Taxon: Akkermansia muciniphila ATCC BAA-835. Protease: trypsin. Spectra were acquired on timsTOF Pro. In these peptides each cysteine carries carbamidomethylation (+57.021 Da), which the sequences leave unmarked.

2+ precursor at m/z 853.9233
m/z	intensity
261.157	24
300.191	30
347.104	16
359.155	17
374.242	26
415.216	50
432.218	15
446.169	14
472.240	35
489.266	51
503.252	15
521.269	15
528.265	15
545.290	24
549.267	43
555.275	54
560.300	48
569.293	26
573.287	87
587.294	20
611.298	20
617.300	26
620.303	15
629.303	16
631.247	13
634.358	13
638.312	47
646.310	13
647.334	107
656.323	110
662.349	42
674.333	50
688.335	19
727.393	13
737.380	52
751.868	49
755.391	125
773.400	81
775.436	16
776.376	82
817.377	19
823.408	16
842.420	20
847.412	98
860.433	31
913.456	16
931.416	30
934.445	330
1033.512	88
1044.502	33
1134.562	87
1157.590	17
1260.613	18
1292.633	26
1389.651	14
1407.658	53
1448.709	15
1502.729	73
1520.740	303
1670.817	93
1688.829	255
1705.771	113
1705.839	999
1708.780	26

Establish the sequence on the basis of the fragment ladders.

The precursor's neutral mass is 1705.832 Da, given m/z 853.9233 and charge 2+.

y series, C-terminal residue first, counted from water plus a proton (19.018):
y2 261.157: +242.139 = a gap, perhaps E + L/I, or K + N
y3 374.242: +113.085 = L/I
y4 489.266: +115.024 = D
y5 560.300: +71.034 = A
y6 647.334: +87.034 = S
y7 776.376: +129.042 = E
y8 847.412: +71.036 = A
y9 934.445: +87.033 = S
y10 1033.512: +99.067 = V
y11 1134.562: +101.050 = T
y13 1292.633: +158.071 = a gap, perhaps A + S, or G + T
y14 1407.658: +115.025 = D
y15 1520.740: +113.082 = L/I
Last y -> MH+ (whole peptide): 186.10 = a gap, perhaps S + V

b series from the N-terminal end, starting value H+ (1.007):
b? 300.191: +299.184 = a gap, not read here
b? 415.216: +115.025 = D
b? 472.240: +57.024 = G
b? 573.287: +101.047 = T
b? 674.333: +101.046 = T
b? 773.400: +99.067 = V
b? 860.433: +87.033 = S

Putting the steps together: (186.10 Da)LDGTTVSAESADL(242.139 Da). This is not a full sequence. L stands for leucine or isoleucine, which have the same mass.

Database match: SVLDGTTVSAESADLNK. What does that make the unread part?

Gap 186.10 -> SV (186.100)
Gap 242.139 -> NK (242.138)
Whole peptide: calculated 1705.837 Da, measured 1705.832.

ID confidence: 99%
Fragment annotation: 261.16 y2; 300.19 b3; 359.16 int(AESA); 374.24 y3; 415.22 b4; 472.24 b5; 489.27 y4; 545.29 a6; 555.28 b6-H2O; 560.30 y5; 573.29 b6; 647.33 y6; 656.32 b7-H2O; 674.33 b7; 751.87 y15-H2O++; 755.39 b8-H2O; 773.40 b8; 776.38 y7; 842.42 b9-H2O; 847.41 y8; 860.43 b9; 913.46 b10-H2O; 934.45 y9; 1033.51 y10; 1134.56 y11; 1292.63 y13; 1389.65 y14-H2O; 1407.66 y14; 1502.73 y15-H2O; 1520.74 y15